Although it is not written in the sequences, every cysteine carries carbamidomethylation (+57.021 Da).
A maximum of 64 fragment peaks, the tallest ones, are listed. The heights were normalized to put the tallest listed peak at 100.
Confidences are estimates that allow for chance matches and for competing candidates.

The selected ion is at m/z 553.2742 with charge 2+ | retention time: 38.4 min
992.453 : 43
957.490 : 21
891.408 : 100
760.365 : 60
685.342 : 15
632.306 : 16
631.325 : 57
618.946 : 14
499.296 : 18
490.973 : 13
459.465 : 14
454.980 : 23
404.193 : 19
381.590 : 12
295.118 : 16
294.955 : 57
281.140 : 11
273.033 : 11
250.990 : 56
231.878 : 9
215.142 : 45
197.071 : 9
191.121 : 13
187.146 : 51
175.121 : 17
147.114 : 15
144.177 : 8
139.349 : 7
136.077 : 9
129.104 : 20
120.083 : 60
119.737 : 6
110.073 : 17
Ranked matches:
1. LTMQ[+0.9840]NLNDR, low
2. ITMQ[+0.9840]NLNDR, very low
3. LTMQN[+0.9840]LNDR, very low
Measured neutral mass: 1104.534 Da
Fragment assignments (best match): {"y1": 175.121, "y3": 404.193, "y5": 631.325, "y6": 760.365, "y7": 891.408, "y8": 992.453, "b2": 215.142, "a2": 187.146}

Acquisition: Sample source (organism): Homo sapiens. enzyme=trypsin. The data were collected using HCD fragmentation.